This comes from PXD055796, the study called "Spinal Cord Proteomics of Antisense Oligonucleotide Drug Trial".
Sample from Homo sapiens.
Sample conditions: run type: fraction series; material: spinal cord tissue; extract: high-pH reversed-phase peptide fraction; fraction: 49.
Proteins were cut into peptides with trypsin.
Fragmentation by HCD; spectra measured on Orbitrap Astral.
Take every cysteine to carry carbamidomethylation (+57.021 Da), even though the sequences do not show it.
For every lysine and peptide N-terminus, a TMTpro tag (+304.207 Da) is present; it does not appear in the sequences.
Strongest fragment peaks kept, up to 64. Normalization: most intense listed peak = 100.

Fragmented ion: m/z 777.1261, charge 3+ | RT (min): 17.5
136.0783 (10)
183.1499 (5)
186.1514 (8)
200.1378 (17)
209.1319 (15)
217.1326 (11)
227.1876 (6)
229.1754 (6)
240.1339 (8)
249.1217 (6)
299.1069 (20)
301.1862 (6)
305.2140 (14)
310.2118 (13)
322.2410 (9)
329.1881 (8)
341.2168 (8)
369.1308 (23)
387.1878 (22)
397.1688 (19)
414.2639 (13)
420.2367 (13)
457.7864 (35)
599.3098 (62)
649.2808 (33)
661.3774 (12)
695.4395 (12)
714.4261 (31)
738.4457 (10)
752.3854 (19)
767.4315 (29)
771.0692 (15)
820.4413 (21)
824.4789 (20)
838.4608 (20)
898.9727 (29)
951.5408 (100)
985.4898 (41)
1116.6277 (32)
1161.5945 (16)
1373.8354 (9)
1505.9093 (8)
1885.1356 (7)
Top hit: FSLDALITNILPFEK
Certainty: strong, 90%
Modified residues: only the fixed ones
Monoisotopic mass: 2328.3590 Da
Bonds covered: 4 of 14
From protein: Alcohol dehydrogenase 1C (ADH1C, P00326)
Location: 341-355
Organism: Homo sapiens
Peak identities:
b6: 951.5408
b4: 767.4315
int SLDA: 387.1878
b5-H2O: 820.4413
y4: 824.4789
b5: 838.4608
cleaved tag: 305.2140
int NIL: 341.2168
b11: 1505.9093